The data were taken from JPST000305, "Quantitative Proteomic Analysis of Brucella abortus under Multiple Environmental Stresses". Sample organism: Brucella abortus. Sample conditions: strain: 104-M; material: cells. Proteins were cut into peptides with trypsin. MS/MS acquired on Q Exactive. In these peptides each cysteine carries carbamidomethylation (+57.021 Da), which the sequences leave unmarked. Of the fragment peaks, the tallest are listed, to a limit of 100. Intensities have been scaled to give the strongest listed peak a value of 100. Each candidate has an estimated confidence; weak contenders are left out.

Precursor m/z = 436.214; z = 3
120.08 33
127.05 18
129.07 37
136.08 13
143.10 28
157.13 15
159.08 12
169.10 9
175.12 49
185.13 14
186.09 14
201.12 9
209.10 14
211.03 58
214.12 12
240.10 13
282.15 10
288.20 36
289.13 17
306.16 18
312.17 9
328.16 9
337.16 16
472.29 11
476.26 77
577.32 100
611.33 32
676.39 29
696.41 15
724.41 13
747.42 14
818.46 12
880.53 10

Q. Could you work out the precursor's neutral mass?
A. The m/z less the proton mass (1.00728), all multiplied by 3, is 1305.620 Da.

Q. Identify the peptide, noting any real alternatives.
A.
#1 GDMGGAAAVTGLMR (firm, 99%)

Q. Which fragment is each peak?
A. 129.07 is internal GA, 159.08 is internal TG, 175.12 is y_1, 186.09 is internal GGA, 201.12 is internal VT, 214.12 is internal AAA, 289.13 is y_2-NH3, 306.16 is y_2, 476.26 is y_4, 577.32 is y_5, 676.39 is y_6, 747.42 is y_7, 818.46 is y_8

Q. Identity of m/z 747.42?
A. mz=747.42; ion=y_7; description=the last 7 residues (AVTGLMR), charge 1+